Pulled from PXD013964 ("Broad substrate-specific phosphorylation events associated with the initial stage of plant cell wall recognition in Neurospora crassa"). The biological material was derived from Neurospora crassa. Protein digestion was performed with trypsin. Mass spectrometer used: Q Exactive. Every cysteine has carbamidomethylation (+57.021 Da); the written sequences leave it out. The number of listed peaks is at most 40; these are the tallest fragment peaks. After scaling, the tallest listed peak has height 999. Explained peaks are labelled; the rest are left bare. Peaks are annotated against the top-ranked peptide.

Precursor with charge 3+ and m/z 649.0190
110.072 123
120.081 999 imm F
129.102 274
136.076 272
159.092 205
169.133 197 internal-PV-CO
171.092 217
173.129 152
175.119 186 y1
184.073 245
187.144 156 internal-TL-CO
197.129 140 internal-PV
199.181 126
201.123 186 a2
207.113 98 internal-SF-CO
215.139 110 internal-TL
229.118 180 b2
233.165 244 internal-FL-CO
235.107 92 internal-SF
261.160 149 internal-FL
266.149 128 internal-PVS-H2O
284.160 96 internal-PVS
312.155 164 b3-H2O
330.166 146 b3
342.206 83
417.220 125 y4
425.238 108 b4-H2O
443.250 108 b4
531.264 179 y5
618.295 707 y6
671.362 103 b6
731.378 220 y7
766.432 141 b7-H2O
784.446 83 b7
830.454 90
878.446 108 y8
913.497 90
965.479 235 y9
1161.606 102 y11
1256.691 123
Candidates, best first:
#1 LDTLLDLPVSFLSNGQGR	99%
Precursor mass error: +1.8 ppm
Backbone bonds with an ion: 12 of 17
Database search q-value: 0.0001
From protein: ABC transporter (NCU05226, Q7S8I2)
Position in protein: 182-199